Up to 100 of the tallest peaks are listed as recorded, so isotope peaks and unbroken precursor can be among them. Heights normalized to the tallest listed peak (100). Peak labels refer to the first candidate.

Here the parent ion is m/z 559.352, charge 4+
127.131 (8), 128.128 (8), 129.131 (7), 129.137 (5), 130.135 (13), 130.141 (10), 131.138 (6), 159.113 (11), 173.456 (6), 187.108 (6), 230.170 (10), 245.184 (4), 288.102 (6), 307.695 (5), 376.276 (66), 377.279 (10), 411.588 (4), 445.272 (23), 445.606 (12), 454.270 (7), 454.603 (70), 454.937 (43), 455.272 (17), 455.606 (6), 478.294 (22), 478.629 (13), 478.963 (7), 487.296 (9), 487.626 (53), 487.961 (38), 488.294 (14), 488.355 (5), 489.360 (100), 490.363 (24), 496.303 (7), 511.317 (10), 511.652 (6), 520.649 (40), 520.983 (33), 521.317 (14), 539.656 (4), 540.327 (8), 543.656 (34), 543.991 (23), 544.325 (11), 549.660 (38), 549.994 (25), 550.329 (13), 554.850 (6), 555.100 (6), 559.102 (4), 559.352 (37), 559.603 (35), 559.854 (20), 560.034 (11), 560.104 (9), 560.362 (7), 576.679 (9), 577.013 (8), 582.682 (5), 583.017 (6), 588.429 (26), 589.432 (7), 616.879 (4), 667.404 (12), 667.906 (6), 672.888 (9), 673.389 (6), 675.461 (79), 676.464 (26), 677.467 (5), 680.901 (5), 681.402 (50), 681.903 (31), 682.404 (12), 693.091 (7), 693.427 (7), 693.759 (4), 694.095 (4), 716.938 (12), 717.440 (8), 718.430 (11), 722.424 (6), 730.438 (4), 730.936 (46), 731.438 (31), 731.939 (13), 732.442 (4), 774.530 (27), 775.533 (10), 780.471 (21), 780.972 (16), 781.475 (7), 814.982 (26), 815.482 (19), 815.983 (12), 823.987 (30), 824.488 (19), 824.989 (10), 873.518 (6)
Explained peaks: y1 +K[+229.1629] 376.276, y2 +L 489.360, y2^2+ 245.184, y3 +V 588.429, y4 +S 675.461, y5 +V 774.530, b3^2+ +[+229.1629]-RLD 307.695, b6^2+ +K[+229.1629]FN 616.879, b6^3+ 411.588, b7^2+ +E 681.402, b7^3+ 454.603, b8^2+ +V 730.936, b8^3+ 487.626, b9^2+ +V 780.471, b9^3+ 520.649, b10^2+ +S 823.987, b10^3+ 549.660, b11^2+ +V 873.518, b11^3+ 582.682, b7-NH3^2+ 672.888, b8-NH3^2+ 722.424, b10-H2O^2+ 814.982, parent-H2O^4+ 554.850, parent-NH3^4+ 555.100, parent^4+ 559.352, int. VS-CO 159.113, int. VS 187.108, whole tag 230.170, reporter ion 127.131, reporter ion 128.128, reporter ion 129.131, reporter ion 129.137, reporter ion 130.135, reporter ion 130.141, reporter ion 131.138, y1 iso1 377.279, b7^3+ iso1 454.937, b7^3+ iso2 455.272, b7^3+ iso3 455.606, b8^3+ iso1 487.961, b8^3+ iso2 488.294, y2 iso1 490.363, b9^3+ iso1 520.983, b9^3+ iso2 521.317, b10^3+ iso1 549.994, b10^3+ iso2 550.329, parent^4+ iso1 559.603, parent^4+ iso2 559.854, parent^4+ iso3 560.104, b11^3+ iso1 583.017, y3 iso1 589.432, b7-NH3^2+ iso1 673.389, y4 iso1 676.464, y4 iso2 677.467, b7^2+ iso1 681.903, b7^2+ iso2 682.404, b8^2+ iso1 731.438, b8^2+ iso2 731.939, b8^2+ iso3 732.442, y5 iso1 775.533, b9^2+ iso1 780.972, b9^2+ iso2 781.475, b10-H2O^2+ iso1 815.482, b10-H2O^2+ iso2 815.983, b10^2+ iso1 824.488, b10^2+ iso2 824.989
Top hit: [+229.1629]-RLDK[+229.1629]FNEVVSVLK[+229.1629]
Estimated probability: 99%
Formula: C94[13C]12H179N22[15N]3O26; Backbone bonds with an ion: 8 of 12; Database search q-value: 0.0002; Organism: Homo sapiens; Order not fixed by the main ion series: R1-D3, K4-N6

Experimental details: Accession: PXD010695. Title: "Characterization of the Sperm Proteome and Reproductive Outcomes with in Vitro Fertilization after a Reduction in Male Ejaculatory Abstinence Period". Sample organism: Homo sapiens. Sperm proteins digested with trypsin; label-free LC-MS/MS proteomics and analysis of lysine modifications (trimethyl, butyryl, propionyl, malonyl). Sample details: material: sperm from semen; clinical group: normal. Protease used: trypsin. Instrument: Orbitrap Fusion (fragmentation by HCD).